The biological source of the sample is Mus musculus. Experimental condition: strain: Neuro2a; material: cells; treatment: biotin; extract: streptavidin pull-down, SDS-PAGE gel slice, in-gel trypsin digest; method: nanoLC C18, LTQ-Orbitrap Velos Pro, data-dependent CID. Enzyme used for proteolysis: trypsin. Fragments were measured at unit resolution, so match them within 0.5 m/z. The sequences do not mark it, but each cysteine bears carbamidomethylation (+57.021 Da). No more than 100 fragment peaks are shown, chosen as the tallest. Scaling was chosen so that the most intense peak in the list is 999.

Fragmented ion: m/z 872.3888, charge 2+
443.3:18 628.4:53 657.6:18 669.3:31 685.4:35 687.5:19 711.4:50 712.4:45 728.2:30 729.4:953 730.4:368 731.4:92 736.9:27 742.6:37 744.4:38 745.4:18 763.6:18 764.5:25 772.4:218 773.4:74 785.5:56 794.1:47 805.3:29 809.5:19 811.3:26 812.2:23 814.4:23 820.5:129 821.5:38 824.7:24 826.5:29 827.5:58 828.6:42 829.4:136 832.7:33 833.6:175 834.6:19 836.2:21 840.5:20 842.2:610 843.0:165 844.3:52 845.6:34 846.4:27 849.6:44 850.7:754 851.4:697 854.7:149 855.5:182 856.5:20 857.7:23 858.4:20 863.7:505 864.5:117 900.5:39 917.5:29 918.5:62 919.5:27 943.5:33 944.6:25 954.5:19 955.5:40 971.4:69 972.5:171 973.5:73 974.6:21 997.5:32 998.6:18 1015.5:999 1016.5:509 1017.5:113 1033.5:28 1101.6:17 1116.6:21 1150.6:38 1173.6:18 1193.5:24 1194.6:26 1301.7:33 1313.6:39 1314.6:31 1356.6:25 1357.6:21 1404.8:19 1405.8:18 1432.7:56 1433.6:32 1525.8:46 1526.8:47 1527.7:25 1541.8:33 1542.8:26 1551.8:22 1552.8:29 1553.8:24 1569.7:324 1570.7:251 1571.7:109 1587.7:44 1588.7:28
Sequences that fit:
#1 TVAVYSEQDTGQMHR + a sodium ion in place of a proton (+21.982 Da) (site open): 0.90
What each peak is:
443.3 → y3
628.4 → y5
711.4 → y6-H2O
729.4 → y6
730.4 → y6 isotope
736.9 → y12++
744.4 → a7
772.4 → b7
773.4 → b7 isotope
826.5 → y7-H2O
863.7 → precursor-H2O++
900.5 → b8
954.5 → y8-H2O
955.5 → y8-NH3
972.5 → y8
973.5 → y8 isotope
997.5 → b9-H2O
1015.5 → b9
1016.5 → b9 isotope
1116.6 → b10
1173.6 → b11
1193.5 → y10-NH3
1301.7 → b12
1356.6 → y11-NH3
1357.6 → y11-NH3 isotope
1432.7 → b13
1433.6 → b13 isotope
1541.8 → a14
1569.7 → b14
1570.7 → b14 isotope